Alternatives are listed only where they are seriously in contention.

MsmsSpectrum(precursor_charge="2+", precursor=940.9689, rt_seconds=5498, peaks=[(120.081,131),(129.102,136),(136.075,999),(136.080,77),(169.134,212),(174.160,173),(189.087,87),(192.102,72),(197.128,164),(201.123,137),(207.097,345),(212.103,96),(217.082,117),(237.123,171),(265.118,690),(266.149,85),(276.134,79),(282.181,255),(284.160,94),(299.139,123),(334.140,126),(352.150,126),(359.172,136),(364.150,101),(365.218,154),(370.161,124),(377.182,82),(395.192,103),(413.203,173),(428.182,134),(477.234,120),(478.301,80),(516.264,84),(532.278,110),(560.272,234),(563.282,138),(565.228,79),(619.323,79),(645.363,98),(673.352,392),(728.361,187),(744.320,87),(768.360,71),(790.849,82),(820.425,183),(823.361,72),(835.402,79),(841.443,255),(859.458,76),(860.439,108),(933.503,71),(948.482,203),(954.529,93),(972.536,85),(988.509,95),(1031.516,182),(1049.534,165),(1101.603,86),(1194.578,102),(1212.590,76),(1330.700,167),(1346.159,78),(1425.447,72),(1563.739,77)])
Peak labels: y2 = 207.10, y3 = 370.16, b2 = 201.12, b8 = 859.46, b9 = 972.54, y2-H2O = 189.09, y3-H2O = 352.15, y6-H2O = 744.32, y13-H2O = 1563.74, b3-H2O = 282.18, b5-H2O = 478.30, b8-H2O = 841.44, b9-H2O = 954.53, b10-H2O = 1101.60, b12-H2O = 1330.70, SVP-H2O internal = 266.15, SVP internal = 284.16, FQT-H2O internal = 359.17, SEF internal = 364.15, FQT internal = 377.18, PVSE internal = 413.20, TYY internal = 428.18, SEFL internal = 477.23, PVSEF internal = 560.27, PVSEFL internal = 673.35, F immonium = 120.08, Y immonium = 136.08
Best hit: ISVPVSEFLFQTYYTS, probability 0.90
Calculated monoisotopic mass: 1879.9244 Da
Error: -0.6 ppm
Bonds covered: 5 of 15
Protein: Secreted aspartic protease 5 (SAP5, P43094)
Protein positions: 348-363
Species: Candida albicans
Precursor neutral mass: 1879.923 Da
Specificity: one end was not made by the enzyme

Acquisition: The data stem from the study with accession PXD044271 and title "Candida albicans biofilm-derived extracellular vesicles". Organism(s): Candida albicans. The sample: strain: SC5314; material: biofilm-derived extracellular vesicles; medium: RPMI 1640 with HEPES; time: 48 h biofilm growth. Enzyme used for proteolysis: trypsin. The mass spectrometer was Q Exactive HF.